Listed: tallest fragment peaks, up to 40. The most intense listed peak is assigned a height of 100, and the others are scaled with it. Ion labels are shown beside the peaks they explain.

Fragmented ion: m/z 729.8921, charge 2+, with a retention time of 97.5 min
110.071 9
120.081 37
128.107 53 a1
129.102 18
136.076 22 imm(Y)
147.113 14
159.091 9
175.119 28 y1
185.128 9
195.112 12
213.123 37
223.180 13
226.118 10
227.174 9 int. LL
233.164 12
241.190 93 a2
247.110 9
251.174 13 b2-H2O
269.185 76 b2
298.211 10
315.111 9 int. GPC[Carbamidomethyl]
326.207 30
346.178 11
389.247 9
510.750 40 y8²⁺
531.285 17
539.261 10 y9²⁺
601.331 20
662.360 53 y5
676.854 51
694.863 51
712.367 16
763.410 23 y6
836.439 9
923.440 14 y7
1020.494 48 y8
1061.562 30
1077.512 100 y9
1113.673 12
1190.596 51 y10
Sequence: [Acetyl]-LLLGPC[Carbamidomethyl]TPVQYR, probability 70%

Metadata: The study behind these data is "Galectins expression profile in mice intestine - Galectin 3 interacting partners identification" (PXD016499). The sample under study is from Mus musculus. Sample conditions: strain: C57BL/6; material: jejunum enterocytes. Digested with trypsin. Fragmented by HCD.